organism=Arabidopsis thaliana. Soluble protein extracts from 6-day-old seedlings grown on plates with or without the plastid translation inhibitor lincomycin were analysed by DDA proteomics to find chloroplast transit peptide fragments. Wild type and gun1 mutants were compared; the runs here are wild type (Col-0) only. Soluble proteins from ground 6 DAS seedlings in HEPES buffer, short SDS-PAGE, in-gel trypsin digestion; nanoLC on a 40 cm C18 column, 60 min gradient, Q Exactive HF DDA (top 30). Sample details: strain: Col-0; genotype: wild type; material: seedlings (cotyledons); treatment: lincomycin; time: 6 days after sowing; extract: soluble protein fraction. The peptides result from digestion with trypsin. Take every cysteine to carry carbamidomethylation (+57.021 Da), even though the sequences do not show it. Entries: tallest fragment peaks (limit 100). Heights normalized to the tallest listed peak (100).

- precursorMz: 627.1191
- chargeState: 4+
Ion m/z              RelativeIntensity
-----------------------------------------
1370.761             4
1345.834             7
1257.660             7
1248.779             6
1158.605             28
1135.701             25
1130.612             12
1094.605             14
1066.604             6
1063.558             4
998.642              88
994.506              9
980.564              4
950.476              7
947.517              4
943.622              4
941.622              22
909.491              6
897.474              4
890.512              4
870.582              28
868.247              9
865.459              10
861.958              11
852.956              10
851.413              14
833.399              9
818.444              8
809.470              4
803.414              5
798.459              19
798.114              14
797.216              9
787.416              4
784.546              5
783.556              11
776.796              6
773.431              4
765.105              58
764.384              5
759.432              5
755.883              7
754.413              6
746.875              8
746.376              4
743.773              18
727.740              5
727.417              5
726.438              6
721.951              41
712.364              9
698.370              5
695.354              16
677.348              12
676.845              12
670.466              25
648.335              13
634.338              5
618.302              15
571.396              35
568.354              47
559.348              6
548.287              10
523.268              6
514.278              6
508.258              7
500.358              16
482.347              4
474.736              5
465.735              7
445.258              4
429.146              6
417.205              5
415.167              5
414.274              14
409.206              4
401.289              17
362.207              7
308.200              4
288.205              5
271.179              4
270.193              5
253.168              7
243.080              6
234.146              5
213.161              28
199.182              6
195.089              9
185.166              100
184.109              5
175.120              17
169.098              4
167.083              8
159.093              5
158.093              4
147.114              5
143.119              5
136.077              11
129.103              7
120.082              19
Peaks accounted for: 185.17 = a2 | 998.64 = y10 | 765.11 = y21^3+ | 568.35 = y11^2+ | 721.95 = y14^2+ | 571.40 = y5 | 870.58 = y8 | 213.16 = b2 | 670.47 = y6 | 1135.70 = y11 | 941.62 = y9 | 401.29 = y3 | 175.12 = y1 | 500.36 = y4 | 861.96 = b16^2+ | 783.56 = y7 | 136.08 = Y immonium | 852.96 = b16-H2O^2+ | 195.09 = int HG | 818.44 = b15^2+ | 1345.83 = y13 | 726.44 = b6 | 559.35 = y11-H2O^2+ | 754.41 = b13^2+ | 909.49 = b17-H2O^2+ | 1248.78 = y12 | 270.19 = y2-H2O | 288.21 = y2 | 482.35 = b4 | 1063.56 = b9 | 1370.76 = b12 | 445.26 = b7^2+ | 308.20 = int PPI | 158.09 = y1-NH3 | 271.18 = y2-NH3 | 890.51 = y17^2+
Best match: LVIRPM(ox)YSSPPIHGASIVAVILR
Certainty: confident, 99%
Other candidates: none close
Monoisotopic mass: 2504.4301 Da
Mass error: +6.8 ppm
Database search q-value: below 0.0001
Residues whose order the peaks leave open: L1-V2, I3-R4, P5-M6